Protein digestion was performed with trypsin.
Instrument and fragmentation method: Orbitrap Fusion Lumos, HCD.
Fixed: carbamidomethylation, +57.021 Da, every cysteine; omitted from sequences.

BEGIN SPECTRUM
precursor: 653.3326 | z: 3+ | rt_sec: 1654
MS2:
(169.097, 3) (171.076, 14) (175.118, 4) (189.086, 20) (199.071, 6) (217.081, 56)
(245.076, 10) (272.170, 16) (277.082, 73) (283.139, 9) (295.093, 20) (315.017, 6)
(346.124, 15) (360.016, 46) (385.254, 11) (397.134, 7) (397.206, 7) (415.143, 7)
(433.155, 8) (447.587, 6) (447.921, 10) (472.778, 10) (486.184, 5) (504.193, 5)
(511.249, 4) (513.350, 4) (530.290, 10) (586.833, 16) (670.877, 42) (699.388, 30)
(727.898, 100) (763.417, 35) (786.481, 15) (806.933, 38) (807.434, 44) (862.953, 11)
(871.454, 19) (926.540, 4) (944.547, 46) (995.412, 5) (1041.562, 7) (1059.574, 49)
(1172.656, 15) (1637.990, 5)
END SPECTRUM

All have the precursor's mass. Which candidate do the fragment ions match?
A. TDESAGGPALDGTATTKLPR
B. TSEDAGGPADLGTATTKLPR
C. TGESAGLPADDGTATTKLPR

Best fit: A
The number of matched b and y ions is 21 for A, 16 for B and 9 for C.

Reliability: 99%
Assigned peaks: 727.90 is y(15)^2+, 217.08 is b(2), 1059.57 is y(10), 944.55 is y(9), 807.43 is y(17)^2+ 13C, 670.88 is y(13)^2+, 806.93 is y(17)^2+, 763.42 is y(16)^2+, 699.39 is y(14)^2+, 189.09 is a(2), 871.45 is y(18)^2+, 586.83 is y(11)^2+, 272.17 is y(2), 786.48 is y(7), 1172.66 is y(11), 346.12 is b(3), 385.25 is y(3), 245.08 is internal DE, 530.29 is y(10)^2+, 472.78 is y(9)^2+, 283.14 is internal AGGP, 433.16 is b(4), 1041.56 is y(10)-H2O, 415.14 is b(4)-H2O, 397.21 is internal PALD, 199.07 is b(2)-H2O, 504.19 is b(5), 486.18 is b(5)-H2O, 513.35 is y(4), 926.54 is y(9)-H2O, 175.12 is y(1), 169.10 is internal PA